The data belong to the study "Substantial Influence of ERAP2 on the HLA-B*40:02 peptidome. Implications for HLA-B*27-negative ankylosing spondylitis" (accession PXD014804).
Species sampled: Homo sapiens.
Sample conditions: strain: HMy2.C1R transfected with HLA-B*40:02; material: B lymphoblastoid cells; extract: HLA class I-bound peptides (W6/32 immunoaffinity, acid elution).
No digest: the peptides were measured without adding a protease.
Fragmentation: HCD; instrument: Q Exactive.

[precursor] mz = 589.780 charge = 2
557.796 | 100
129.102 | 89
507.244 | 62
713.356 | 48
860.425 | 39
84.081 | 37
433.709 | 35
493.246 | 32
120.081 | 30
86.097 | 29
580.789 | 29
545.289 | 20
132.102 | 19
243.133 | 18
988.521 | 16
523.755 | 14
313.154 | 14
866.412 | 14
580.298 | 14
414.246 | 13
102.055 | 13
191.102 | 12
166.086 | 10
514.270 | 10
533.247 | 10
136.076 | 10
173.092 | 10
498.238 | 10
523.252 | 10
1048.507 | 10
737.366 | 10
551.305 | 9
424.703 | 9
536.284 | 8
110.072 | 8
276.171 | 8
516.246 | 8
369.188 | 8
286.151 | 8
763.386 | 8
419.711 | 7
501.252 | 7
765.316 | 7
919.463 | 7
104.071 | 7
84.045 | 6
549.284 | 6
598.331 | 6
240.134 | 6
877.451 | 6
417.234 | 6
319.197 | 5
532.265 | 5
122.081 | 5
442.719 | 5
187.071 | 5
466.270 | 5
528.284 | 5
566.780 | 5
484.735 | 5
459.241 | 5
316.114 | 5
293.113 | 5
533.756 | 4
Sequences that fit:
1) REKHGEEFF, confident, 99%
Monoisotopic mass: 1177.5516 Da
Explained intensity: 31%
Backbone bonds with an ion: 6 of 8
Protein: Pre-mRNA-splicing factor SYF2 (SYF2, O95926)
Position in protein: 153-161
Organism: Homo sapiens
Precursor neutral mass: 1177.545 Da
Order not shown by the fragments: R1-E2, G5-E6
Peak annotations:
557.796 | 100 (n/a)
129.102 | 89 (n/a)
507.244 | 62 (b8++)
713.356 | 48 (n/a)
860.425 | 39 (n/a)
84.081 | 37 (immonium K-NH3)
433.709 | 35 (b7++)
493.246 | 32 (n/a)
120.081 | 30 (immonium F)
86.097 | 29 (n/a)
580.789 | 29 (n/a)
545.289 | 20 (n/a)
132.102 | 19 (n/a)
243.133 | 18 (n/a)
988.521 | 16 (n/a)
523.755 | 14 (n/a)
313.154 | 14 (y2+)
866.412 | 14 (b7+)
580.298 | 14 (n/a)
414.246 | 13 (b3+)
102.055 | 13 (immonium E)
191.102 | 12 (n/a)
166.086 | 10 (y1+)
514.270 | 10 (n/a)
533.247 | 10 (n/a)
136.076 | 10 (n/a)
173.092 | 10 (n/a)
498.238 | 10 (b8-H2O++)
523.252 | 10 (n/a)
1048.507 | 10 (n/a)
737.366 | 10 (b6+)
551.305 | 9 (b4+)
424.703 | 9 (b7-H2O++)
536.284 | 8 (n/a)
110.072 | 8 (immonium H)
276.171 | 8 (n/a)
516.246 | 8 (n/a)
369.188 | 8 (b6++)
286.151 | 8 (b2+)
763.386 | 8 (n/a)
419.711 | 7 (n/a)
501.252 | 7 (n/a)
765.316 | 7 (y6+)
919.463 | 7 (n/a)
104.071 | 7 (n/a)
84.045 | 6 (immonium E-H2O)
549.284 | 6 (n/a)
598.331 | 6 (n/a)
240.134 | 6 (n/a)
877.451 | 6 (n/a)
417.234 | 6 (n/a)
319.197 | 5 (n/a)
532.265 | 5 (n/a)
122.081 | 5 (n/a)
442.719 | 5 (n/a)
187.071 | 5 (n/a)
466.270 | 5 (n/a)
528.284 | 5 (n/a)
566.780 | 5 (n/a)
484.735 | 5 (n/a)
459.241 | 5 (n/a)
316.114 | 5 (int GEE)
293.113 | 5 (n/a)
533.756 | 4 (n/a)